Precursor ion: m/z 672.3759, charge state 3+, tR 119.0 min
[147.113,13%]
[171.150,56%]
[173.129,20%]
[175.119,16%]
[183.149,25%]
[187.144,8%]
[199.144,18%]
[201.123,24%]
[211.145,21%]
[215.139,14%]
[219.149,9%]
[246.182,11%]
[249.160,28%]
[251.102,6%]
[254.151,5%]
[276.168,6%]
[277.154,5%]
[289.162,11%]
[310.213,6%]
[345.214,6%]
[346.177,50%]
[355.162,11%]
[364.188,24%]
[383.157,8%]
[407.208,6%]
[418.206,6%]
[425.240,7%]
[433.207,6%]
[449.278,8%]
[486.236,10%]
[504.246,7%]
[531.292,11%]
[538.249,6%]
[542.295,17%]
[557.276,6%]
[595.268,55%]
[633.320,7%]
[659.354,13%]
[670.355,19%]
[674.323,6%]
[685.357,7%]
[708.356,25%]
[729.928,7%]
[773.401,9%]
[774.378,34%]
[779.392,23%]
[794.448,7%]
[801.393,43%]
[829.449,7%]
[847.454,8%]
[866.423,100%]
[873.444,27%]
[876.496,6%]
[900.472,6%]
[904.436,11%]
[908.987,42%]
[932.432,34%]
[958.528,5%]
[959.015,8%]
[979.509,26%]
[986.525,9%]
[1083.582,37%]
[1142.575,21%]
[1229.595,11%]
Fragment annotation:
147.113: y1 +K
246.182: y2 +V
876.496: y8
729.928: y13^2+
794.448: y14^2+ +E
908.987: y16^2+ +ND
958.528: y17^2+ +V
199.144: b2 +VV
900.472: y16-NH3^2+
866.423: b8-H2O
171.150: a2
310.213: int VPL
Possible sequences:
  VVNDEEVVRVPLAFAMVK (prob. 0.90)
Elemental formula: C91H151N23O26S
Monoisotopic mass: 2014.0921 Da
Precursor error: +6.8 ppm
Explained intensity: 25%
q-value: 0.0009
Protein: Small subunit processome component 20 homolog (Utp20, Q5XG71)
Order not fixed by the main ion series: N3-D4, E6-V10, P11-M16

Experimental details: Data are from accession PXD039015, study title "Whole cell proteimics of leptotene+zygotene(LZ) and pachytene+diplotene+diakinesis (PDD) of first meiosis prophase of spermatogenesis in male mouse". Taxon: Mus musculus. Digestion was done with trypsin. Mass spectrometer: Q Exactive Plus. Fragmentation method: HCD.